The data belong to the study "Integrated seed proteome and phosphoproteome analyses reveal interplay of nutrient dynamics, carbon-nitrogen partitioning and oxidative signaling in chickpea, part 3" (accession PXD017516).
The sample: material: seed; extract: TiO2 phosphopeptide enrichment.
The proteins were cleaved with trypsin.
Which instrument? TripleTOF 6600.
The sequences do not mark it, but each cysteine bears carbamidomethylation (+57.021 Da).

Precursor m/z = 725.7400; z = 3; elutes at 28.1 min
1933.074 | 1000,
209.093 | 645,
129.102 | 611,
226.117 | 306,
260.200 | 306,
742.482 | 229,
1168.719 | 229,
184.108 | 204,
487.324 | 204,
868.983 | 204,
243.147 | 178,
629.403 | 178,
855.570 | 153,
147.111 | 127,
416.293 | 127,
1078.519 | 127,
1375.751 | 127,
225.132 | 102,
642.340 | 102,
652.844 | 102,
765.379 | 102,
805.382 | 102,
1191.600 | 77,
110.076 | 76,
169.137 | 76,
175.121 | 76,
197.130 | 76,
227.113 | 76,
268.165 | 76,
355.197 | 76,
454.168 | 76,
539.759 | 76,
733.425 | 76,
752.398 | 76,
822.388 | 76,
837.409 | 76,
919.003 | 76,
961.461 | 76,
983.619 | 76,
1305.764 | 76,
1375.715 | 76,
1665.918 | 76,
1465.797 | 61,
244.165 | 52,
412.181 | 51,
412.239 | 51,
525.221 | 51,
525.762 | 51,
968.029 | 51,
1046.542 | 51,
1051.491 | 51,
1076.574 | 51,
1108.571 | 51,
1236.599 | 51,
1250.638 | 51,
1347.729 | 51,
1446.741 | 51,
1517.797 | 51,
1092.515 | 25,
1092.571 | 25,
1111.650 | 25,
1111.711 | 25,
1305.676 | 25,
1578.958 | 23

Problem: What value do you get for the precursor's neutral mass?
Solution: 2174.198 Da, calculated as (m/z − 1.00728) × 3.

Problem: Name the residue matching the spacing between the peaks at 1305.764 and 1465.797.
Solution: Between the peaks lies a gap of 160.033, matching cysteine (C) with carbamidomethylation, for which the residue mass is 160.031.

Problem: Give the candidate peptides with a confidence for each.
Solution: NKPVASICHGQQILAAAGVLK
Confidence: near certain
Next best: -

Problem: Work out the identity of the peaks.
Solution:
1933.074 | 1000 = y19+,
209.093 | 645 = n/a,
129.102 | 611 = y1-H2O+,
226.117 | 306 = b2-NH3+,
260.200 | 306 = y2+,
742.482 | 229 = y8+,
1168.719 | 229 = y12+,
184.108 | 204 = n/a,
487.324 | 204 = y5+,
868.983 | 204 = y17++,
243.147 | 178 = b2+,
629.403 | 178 = y7+,
855.570 | 153 = y9+,
147.111 | 127 = y1+,
416.293 | 127 = y4+,
1078.519 | 127 = n/a,
1375.751 | 127 = n/a,
225.132 | 102 = b2-H2O+,
642.340 | 102 = n/a,
652.844 | 102 = n/a,
765.379 | 102 = n/a,
805.382 | 102 = n/a,
1191.600 | 77 = n/a,
110.076 | 76 = n/a,
169.137 | 76 = n/a,
175.121 | 76 = n/a,
197.130 | 76 = int. PV,
227.113 | 76 = n/a,
268.165 | 76 = int. PVA,
355.197 | 76 = int. PVAS,
454.168 | 76 = n/a,
539.759 | 76 = n/a,
733.425 | 76 = n/a,
752.398 | 76 = n/a,
822.388 | 76 = n/a,
837.409 | 76 = n/a,
919.003 | 76 = n/a,
961.461 | 76 = n/a,
983.619 | 76 = y10+,
1305.764 | 76 = y13+,
1375.715 | 76 = n/a,
1665.918 | 76 = y16+,
1465.797 | 61 = y14+,
244.165 | 52 = y5++,
412.181 | 51 = n/a,
412.239 | 51 = n/a,
525.221 | 51 = n/a,
525.762 | 51 = n/a,
968.029 | 51 = n/a,
1046.542 | 51 = n/a,
1051.491 | 51 = n/a,
1076.574 | 51 = n/a,
1108.571 | 51 = n/a,
1236.599 | 51 = n/a,
1250.638 | 51 = n/a,
1347.729 | 51 = n/a,
1446.741 | 51 = n/a,
1517.797 | 51 = n/a,
1092.515 | 25 = n/a,
1092.571 | 25 = n/a,
1111.650 | 25 = n/a,
1111.711 | 25 = n/a,
1305.676 | 25 = n/a,
1578.958 | 23 = n/a

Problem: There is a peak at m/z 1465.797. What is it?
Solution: The ion y14+ accounts for m/z 1465.797: the last 14 residues (CHGQQILAAAGVLK), charge 1+.

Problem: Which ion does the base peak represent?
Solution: Peak m/z 1933.074 -> y19+: the last 19 residues (PVASICHGQQILAAAGVLK), charge 1+.

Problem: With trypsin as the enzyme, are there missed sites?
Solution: None.

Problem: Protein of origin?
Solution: Protein DJ-1 homolog D (LOC101494485, A0A1S2Y738), residues 305 to 325.